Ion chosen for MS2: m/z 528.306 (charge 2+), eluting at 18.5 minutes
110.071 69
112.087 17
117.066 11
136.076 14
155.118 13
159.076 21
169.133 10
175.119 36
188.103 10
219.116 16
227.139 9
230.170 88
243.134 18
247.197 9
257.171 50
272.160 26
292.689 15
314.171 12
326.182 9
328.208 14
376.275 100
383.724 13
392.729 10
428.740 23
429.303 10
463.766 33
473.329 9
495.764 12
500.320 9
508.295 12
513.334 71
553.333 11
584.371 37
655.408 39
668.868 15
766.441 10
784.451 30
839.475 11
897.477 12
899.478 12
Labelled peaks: imm H 110.071, b2 159.076, intact tag 230.170, int. LE 243.134, b3 272.160, int. ALE 314.171, y4^2 328.208, y1 376.275, y5-18^2 383.724, y5^2 392.729, y2 513.334, y3 584.371, y4 655.408, y5-18 766.441, y5 784.451
ID: SALEAAHK[+229.1629] 99%
Formula: C43[13C]4H79N12[15N]O14
Calculated monoisotopic mass: 1054.5974 Da
Share of listed intensity explained: 59%
Cleavages seen: 6 of 7
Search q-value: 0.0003
Protein: Alcohol dehydrogenase class-3 (Adh5, P28474)
Residues: 277-284
Taxon: Mus musculus
Residues the ladder does not order: S1-A2

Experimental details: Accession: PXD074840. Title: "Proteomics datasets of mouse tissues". The specimen is from Mus musculus. The sample: strain: C57BL/6N; sex: male and female mixed in TMT set. Protein cleavage by trypsin. These are HCD spectra acquired on Orbitrap Exploris 240.